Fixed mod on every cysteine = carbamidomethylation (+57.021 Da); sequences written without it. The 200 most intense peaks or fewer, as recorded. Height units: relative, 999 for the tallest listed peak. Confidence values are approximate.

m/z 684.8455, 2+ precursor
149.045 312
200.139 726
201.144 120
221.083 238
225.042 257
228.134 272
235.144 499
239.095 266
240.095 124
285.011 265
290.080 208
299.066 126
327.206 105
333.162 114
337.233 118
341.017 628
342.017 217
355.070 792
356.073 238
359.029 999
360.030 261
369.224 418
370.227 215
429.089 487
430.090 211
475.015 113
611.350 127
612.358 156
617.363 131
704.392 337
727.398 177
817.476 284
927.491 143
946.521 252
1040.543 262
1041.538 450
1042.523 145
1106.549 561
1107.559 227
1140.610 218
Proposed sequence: YVCEISSLIER - 99%
Chemical formula: C59H97N15O20S
Error: +0.7 ppm
Share of listed intensity explained: 19%
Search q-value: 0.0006
Annotation:
a2 235.144
y5 617.363
y6 704.392
y7 817.476
y8 946.521
y9 1106.549
y9 M+1 1107.559

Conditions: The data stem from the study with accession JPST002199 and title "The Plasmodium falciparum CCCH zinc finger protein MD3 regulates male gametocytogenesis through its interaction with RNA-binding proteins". Enzyme: trypsin. Fragmentation used: HCD.